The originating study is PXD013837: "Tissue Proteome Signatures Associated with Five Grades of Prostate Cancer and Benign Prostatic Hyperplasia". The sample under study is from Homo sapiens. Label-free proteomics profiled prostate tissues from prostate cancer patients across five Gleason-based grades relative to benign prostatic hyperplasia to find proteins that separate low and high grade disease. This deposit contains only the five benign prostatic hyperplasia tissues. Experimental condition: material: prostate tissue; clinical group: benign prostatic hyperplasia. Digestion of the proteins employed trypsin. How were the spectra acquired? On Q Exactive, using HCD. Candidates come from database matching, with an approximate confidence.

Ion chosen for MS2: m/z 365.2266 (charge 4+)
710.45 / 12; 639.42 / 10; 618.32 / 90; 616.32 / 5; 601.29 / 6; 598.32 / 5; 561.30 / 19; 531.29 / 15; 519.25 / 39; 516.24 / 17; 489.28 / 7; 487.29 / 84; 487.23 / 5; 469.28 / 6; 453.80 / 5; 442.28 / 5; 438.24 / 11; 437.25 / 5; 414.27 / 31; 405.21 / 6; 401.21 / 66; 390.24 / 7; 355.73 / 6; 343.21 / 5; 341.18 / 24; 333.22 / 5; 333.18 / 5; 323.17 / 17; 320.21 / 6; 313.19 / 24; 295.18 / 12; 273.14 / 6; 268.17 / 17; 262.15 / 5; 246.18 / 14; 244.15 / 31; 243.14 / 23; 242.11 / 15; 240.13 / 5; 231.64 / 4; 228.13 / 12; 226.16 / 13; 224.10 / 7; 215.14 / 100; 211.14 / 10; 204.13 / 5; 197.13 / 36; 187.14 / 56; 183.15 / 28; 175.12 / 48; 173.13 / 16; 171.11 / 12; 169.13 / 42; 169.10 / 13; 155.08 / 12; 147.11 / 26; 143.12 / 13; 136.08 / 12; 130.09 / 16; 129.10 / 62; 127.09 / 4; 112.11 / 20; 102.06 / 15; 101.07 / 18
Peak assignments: 147.11 [y1 +K], 246.18 [y2 +V], 414.27 [y4 +PA], 639.42 [y6 +PK], 320.21 [y6++], 710.45 [y7 +A], 355.73 [y7++], 453.80 [y9++ +PV], 228.13 [b4++], 129.10 [y1-H2O], 130.09 [y1-NH3], 240.13 [b2-NH3], 341.18 [b3-NH3], 437.25 [b4-H2O], 438.24 [b4-NH3], 101.07 [a1]
Potential peptides:
1. QKTPPPVAPKPAVK, 0.99
Elemental formula: C68H116N18O17
Calculated mass: 1456.8766 Da
Intensity explained: 21%
Bond coverage: 7 of 13
Protein's organism: Homo sapiens
Precursor neutral mass: 1456.877 Da
Order taken from the database: Q1-P4, P6-V7, P9-K10, P11-A12